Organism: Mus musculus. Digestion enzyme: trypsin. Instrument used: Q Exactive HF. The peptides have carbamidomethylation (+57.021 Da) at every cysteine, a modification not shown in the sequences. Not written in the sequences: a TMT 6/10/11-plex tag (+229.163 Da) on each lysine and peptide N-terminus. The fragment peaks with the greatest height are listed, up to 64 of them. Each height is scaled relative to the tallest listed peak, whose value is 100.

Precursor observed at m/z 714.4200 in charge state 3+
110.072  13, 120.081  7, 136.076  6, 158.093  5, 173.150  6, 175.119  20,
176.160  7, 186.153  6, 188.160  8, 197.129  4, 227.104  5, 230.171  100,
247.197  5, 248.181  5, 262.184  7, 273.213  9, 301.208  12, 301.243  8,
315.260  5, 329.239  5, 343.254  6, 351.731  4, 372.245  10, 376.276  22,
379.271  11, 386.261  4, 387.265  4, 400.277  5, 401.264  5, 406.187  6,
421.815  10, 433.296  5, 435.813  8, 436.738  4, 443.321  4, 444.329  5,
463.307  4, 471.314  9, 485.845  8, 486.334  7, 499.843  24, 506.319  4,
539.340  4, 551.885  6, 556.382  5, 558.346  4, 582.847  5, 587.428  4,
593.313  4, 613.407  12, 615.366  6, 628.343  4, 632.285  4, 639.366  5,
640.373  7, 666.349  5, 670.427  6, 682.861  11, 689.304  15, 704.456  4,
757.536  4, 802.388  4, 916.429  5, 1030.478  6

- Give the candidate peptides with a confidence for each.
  {"KLGLQLNNLGPEACR": "99%"}

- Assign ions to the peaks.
  230.171 -> cleaved tag, 499.843 -> b5++, 175.119 -> y1+, 689.304 -> y6+, 613.407 -> b7++, 379.271 -> b3++, 435.813 -> b4++, 406.187 -> y3+, 1030.478 -> y9+, 670.427 -> b8++, 916.429 -> y8+, 158.093 -> y1-NH3+, 556.382 -> b6++, 757.536 -> b3+, 587.428 -> b1+, 802.388 -> y7+, 632.285 -> y5+

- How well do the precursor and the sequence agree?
  The mass error is +8.8 ppm, as the calculated m/z is 714.4137.